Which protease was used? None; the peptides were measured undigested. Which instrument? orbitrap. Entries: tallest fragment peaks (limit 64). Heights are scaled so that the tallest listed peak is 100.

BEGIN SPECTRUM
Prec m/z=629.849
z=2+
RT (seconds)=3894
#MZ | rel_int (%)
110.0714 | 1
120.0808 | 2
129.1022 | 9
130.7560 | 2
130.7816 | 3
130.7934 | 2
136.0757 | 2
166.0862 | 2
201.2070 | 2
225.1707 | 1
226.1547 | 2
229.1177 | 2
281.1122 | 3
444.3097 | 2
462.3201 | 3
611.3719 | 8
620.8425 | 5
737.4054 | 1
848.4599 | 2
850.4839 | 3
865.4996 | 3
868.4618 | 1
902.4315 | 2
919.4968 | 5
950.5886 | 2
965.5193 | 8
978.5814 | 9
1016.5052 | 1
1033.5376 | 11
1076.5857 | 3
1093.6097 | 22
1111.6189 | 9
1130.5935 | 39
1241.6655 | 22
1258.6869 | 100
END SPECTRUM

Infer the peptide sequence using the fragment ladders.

The neutral mass calculated from the precursor m/z 629.849 and charge 2+ is 1257.683 Da.

y ions, from the C-terminus, starting at water plus a proton (19.018):
y1 166.0862: +147.0684 = F
y2 281.1122: +115.0260 = D
y 848.4599: +567.3477 = residues left unassigned
y 919.4968: +71.0369 = A
y 1033.5376: +114.0408 = N
y 1130.5935: +97.0559 = P
MH+ - last y ion: 128.10 = K

In the b series, reading runs from the N-terminus and begins at a proton (1.007):
b2 226.1547: +225.1474 = a gap, perhaps K + P
b 865.4996: +639.3449 = residues left unassigned
b 978.5814: +113.0818 = L/I
b 1093.6097: +115.0283 = D
From the end of the b ladder to the whole peptide (MH+, less water): 147.07 = F

b 865.4996 plus y 848.4599 differs from the neutral mass plus two protons by 454.26 = residues left unassigned

Putting the steps together: KPNA[454.26]LDF. This is not a full sequence. Each L may be isoleucine.

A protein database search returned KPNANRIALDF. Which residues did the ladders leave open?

Gap 454.26 -> NRIA (454.265)
Calculated mass 1257.683 Da; observed 1257.683 Da.

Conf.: 0.99
Marked peaks: y_1 166.0862; y_2 281.1122; y_7 848.4599; y_8 919.4968; y_9 1033.5376; y_10 1130.5935; b_2 226.1547; b_8 865.4996; b_9 978.5814; b_10 1093.6097; y_9-NH3 1016.5052; b_10-NH3 1076.5857; a_9 950.5886; precursor-H2O(2+) 620.8425; precursor 1258.6869; imm(F) 120.0808